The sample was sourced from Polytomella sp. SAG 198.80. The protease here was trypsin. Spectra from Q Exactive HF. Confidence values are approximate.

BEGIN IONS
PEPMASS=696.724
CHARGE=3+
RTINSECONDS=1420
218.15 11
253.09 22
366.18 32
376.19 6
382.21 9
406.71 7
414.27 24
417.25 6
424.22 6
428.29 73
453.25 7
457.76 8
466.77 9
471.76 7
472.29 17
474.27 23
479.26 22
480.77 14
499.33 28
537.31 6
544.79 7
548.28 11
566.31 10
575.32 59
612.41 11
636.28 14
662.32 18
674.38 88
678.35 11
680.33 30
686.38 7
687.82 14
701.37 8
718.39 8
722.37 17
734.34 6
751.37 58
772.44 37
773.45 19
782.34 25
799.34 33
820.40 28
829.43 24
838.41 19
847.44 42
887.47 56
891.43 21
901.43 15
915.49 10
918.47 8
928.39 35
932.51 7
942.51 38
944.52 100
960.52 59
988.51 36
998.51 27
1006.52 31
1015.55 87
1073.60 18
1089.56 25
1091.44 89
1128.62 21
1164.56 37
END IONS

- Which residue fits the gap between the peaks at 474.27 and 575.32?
  Spacing 101.05 -> threonine (T), residue mass 101.05.

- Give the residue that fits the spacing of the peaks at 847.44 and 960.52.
  Gap of 113.08 observed, consistent with residue mass 113.08 for leucine or isoleucine (L/I).

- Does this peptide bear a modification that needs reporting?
  No, none.

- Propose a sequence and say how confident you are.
  EKHPNLQIIAGNVVTGAQAK
Match confidence: high

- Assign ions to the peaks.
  [(944.52, "y10"), (674.38, "y7"), (1015.55, "y11"), (960.52, "b8"), (575.32, "y6"), (847.44, "b7"), (942.51, "b8-H2O"), (829.43, "b7-H2O"), (474.27, "y5"), (1128.62, "y12"), (773.45, "y8"), (1073.60, "b9"), (480.77, "b8++"), (218.15, "y2"), (701.37, "b6-H2O"), (471.76, "b8-H2O++"), (453.25, "internal PNLQ"), (417.25, "y4"), (424.22, "b7++"), (537.31, "b9++")]

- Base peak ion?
  Assignment for m/z 944.52: y10, i.e. the last 10 residues (GNVVTGAQAK), charge 1+.

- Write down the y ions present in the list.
  y2, y4, y5, y6, y7, y8, y10, y11 and y12.